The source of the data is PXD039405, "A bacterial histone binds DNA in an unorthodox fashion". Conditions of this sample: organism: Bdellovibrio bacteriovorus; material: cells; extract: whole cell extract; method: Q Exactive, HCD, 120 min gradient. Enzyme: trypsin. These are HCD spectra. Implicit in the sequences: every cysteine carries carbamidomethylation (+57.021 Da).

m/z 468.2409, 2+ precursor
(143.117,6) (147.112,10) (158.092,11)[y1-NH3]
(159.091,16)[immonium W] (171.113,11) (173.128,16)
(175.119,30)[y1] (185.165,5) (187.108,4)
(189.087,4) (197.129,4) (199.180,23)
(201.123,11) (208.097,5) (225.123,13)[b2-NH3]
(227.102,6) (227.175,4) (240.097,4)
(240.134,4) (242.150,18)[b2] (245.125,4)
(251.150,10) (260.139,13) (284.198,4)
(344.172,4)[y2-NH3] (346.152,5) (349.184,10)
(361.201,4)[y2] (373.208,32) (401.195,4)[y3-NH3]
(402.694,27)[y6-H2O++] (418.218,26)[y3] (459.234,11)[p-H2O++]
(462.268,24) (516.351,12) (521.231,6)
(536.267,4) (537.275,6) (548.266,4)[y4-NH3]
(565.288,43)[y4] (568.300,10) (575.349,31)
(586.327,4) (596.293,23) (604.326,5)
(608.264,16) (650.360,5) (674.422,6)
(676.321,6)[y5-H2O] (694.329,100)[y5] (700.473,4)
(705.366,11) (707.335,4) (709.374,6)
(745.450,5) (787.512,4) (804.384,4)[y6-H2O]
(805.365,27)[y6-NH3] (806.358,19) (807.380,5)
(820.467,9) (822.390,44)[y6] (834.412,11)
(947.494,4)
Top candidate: IQEFGWR
Confidence: 85%
Other contenders: LQEFGWR (confidence 10%)
The I/L forms fit the peaks equally well.
Monoisotopic mass: 934.4661 Da | Cleavages seen: 6 of 6